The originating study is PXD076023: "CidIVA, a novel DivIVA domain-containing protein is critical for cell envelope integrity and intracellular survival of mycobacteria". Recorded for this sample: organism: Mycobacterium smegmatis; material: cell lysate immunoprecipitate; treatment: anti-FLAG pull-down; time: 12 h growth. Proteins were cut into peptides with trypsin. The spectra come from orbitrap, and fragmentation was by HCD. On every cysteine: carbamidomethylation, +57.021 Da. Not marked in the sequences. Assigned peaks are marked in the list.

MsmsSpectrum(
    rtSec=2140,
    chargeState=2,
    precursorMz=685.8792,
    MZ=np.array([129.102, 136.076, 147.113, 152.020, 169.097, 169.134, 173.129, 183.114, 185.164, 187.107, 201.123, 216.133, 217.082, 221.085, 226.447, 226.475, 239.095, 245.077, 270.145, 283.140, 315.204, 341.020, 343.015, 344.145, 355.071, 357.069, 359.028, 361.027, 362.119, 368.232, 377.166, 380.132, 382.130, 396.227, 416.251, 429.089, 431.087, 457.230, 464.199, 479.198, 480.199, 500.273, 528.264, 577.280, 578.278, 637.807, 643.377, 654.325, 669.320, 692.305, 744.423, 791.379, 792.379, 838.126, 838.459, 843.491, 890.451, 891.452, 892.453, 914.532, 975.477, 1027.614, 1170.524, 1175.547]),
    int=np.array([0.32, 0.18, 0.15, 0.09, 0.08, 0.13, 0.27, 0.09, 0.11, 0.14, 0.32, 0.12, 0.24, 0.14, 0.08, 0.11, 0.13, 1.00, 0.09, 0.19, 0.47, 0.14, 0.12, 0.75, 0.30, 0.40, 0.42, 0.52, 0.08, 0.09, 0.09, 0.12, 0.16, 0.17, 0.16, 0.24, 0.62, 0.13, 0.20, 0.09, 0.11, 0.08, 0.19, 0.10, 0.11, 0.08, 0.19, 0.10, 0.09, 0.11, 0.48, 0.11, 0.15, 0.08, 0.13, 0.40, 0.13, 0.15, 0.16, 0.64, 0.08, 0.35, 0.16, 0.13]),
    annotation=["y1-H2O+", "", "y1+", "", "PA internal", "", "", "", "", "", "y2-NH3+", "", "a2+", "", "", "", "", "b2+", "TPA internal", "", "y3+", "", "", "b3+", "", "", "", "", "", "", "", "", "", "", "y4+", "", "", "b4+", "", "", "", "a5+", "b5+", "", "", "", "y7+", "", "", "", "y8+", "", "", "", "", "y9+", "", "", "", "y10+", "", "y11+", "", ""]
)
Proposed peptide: DEVIAVTGGLTPAK (99%)
Calculated mass: 1369.7453 Da | Bond coverage: 9 of 13 | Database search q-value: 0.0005 | Neutral mass: 1369.744 Da | Residues the ladder does not order: D1-E2, G8-L10, P12-A13